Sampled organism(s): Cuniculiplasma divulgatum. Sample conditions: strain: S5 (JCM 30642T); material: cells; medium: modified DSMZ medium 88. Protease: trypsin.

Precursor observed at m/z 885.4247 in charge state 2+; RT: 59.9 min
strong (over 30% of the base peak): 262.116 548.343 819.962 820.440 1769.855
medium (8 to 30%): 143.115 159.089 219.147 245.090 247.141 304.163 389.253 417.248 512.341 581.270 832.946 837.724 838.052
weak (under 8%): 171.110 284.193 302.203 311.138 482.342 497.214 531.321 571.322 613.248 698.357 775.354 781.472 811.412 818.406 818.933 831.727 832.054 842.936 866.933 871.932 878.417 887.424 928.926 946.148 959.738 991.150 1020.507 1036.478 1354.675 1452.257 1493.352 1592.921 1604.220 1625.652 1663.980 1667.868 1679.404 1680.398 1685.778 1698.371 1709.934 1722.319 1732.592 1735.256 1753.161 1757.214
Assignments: 304.163 y2 +ER | 417.248 y3 +I | 1354.675 y11 | 1769.855 parent
Suggested sequence: NATENNFNTSFLIER
Assignment confidence: tentative
Other contenders: none